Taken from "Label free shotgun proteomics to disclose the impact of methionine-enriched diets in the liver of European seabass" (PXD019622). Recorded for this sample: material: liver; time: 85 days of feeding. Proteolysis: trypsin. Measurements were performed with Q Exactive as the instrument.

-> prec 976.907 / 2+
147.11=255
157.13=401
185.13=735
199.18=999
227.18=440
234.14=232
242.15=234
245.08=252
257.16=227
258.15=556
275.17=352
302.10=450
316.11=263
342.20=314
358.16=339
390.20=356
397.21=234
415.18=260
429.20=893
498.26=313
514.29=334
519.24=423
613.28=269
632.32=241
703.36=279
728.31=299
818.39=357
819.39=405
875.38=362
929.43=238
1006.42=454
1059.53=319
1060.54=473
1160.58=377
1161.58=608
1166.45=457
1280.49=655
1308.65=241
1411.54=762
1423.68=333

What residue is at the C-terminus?
Lysine, written K.

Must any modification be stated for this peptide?
Yes. Present: carbamidomethylation on C8.

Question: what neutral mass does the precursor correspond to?
Neutral mass = 2 × (m/z − 1.00728) = 1951.799 Da.

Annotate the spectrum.
- 147.11: y1
- 157.13: a2
- 185.13: b2
- 234.14: y2
- 316.11: int(AED)
- 358.16: int(EDI)
- 397.21: y3
- 429.20: b4
- 498.26: y4
- 613.28: y5
- 728.31: y6
- 875.38: y7
- 1006.42: y8
- 1166.45: y9
- 1280.49: y10
- 1411.54: y11

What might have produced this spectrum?
LAEDIMNC[+57.0215]MFDDTYSK
Confidence: 0.99
Other candidates: none close

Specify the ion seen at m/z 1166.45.
You are looking at y9 at m/z 1166.45, which corresponds to the last 9 residues (CMFDDTYSK), charge 1+.

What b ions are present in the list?
b2 and b4.